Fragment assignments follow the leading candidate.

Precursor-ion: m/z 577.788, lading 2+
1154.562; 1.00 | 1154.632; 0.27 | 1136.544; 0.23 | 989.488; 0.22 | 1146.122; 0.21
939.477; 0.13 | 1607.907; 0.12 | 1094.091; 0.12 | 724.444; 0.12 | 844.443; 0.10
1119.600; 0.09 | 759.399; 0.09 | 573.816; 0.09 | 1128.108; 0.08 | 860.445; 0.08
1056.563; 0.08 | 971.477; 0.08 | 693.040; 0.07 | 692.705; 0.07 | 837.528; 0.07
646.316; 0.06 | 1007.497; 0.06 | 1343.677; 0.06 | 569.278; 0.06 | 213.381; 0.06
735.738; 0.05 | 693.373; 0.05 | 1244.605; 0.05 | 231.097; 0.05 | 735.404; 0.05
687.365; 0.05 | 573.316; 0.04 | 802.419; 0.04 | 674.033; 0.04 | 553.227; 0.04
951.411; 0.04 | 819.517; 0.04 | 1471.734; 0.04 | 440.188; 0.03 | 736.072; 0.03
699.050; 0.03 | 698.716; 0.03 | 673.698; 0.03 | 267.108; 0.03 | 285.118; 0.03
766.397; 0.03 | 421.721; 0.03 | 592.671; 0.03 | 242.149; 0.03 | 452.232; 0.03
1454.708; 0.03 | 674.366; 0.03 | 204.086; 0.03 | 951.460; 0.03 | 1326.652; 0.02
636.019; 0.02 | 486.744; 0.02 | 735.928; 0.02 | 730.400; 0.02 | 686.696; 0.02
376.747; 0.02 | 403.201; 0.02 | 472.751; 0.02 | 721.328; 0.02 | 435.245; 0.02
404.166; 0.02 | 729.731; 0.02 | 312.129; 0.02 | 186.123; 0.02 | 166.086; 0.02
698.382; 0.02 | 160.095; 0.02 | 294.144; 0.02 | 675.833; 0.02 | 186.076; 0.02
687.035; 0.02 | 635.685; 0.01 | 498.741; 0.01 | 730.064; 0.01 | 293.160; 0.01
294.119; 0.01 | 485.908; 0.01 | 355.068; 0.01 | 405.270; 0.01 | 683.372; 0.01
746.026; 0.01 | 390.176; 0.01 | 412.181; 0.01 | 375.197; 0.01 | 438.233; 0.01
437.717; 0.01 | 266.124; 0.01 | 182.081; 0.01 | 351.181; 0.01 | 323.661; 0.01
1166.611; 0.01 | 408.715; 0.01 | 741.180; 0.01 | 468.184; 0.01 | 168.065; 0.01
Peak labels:
* 1154.562 = precursor
* 989.488 = b8
* 939.477 = y7
* 759.399 = b6
* 860.445 = b7
* 971.477 = b8-18
* 646.316 = b5
* 569.278 = precursor-17^2+
* 802.419 = y6
* 421.721 = b7-18^2+
* 166.086 = y1
* 323.661 = b5^2+
Best hit: NTHRHLTEF
Assignment confidence: 99%
Calculated mass: 1153.5629 Da
Intensity explained: 34%
Backbone bonds with an ion: 6 of 8
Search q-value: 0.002
Neutral mass: 1153.561 Da

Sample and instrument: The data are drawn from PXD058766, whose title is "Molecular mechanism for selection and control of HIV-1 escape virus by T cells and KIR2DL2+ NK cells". Species in the dataset: Homo sapiens and Human immunodeficiency virus 1. The study examines how HLA-C*12:02-restricted CD8+ T cells select an HIV-1 Pol escape mutant (PolV472A) and how KIR2DL2+ NK cells recognise cells infected with it. HLA class I immunopeptidomes were profiled from CD4.221-C*12:02 cells infected with wild-type NL4-3 or the PolV472A mutant virus, each sample split into odd and even HPLC fraction pools. Sample preparation did not include digestion with a protease. What were the spectra measured on? Q Exactive HF.